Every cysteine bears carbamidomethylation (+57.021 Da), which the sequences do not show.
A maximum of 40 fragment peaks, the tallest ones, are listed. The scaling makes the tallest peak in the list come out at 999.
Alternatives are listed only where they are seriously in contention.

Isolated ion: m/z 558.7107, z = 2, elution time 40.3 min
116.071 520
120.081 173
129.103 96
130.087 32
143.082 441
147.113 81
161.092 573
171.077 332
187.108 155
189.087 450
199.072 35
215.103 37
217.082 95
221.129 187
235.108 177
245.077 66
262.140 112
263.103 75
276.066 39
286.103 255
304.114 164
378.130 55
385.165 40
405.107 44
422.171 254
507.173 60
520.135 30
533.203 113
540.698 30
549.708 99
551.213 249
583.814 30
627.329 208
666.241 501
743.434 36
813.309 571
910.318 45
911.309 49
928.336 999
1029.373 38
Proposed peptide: STDFDECDK (prob. 99%)
Calculated monoisotopic mass: 1115.4077 Da | Precursor mass error: -0.8 ppm | Matched intensity: 77% | Bonds covered: 7 of 8 | Protein: Carbamoyl-phosphate synthase [ammonia], mitochondrial (CPS1, P31327) | Protein positions: 1021-1029 | Species: Homo sapiens | Neutral mass: 1115.407 Da | Residues whose order the peaks leave open: S1-T2
Assignments: 120.081: Imm-F, 129.103: y1-H2O, 130.087: y1-NH3, 147.113: y1, 161.092: a2, 171.077: b2-H2O, 189.087: b2, 199.072: TD-H2O internal, 217.082: TD internal, 235.108: DF-CO internal, 245.077: DE internal, 262.140: y2, 263.103: DF internal, 276.066: CD internal, 286.103: b3-H2O, 304.114: b3, 378.130: DFD internal, 405.107: DEC internal, 422.171: y3, 507.173: DFDE internal, 520.135: DECD internal, 533.203: y4-H2O, 549.708: precursor-H2O++, 551.213: y4, 666.241: y5, 813.309: y6, 910.318: y7-H2O, 911.309: y7-NH3, 928.336: y7

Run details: The sample under study is from Homo sapiens. Which fragmentation method? HCD.